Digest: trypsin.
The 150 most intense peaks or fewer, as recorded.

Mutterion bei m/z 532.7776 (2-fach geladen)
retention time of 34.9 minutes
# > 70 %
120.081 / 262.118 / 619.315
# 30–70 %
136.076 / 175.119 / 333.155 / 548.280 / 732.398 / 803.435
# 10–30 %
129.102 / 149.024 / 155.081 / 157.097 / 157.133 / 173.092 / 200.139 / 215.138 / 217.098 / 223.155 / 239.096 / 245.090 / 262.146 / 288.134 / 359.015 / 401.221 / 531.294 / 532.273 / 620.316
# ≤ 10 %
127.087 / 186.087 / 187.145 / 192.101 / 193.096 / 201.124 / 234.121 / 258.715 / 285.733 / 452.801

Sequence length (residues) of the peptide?
Length: 10 residues.

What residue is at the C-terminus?
That is arginine (R).

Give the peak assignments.
120.08 [imm(F)] | 175.12 [y1] | 186.09 [internal-NA] | 234.12 [a2] | 245.09 [b2-NH3] | 262.12 [b2] | 333.16 [b3] | 548.28 [y5] | 619.32 [y6] | 620.32 [y6 M+1] | 732.40 [y7] | 803.44 [y8]

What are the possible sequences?
FNALAGTQSR
Reliability: 0.99
Also possible: none in contention

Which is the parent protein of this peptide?
p75 neurotrophin receptor b (PTSG_11120, F2US73, Salpingoeca rosetta), residues 2260 to 2269; number of other genes with the same peptide: 2.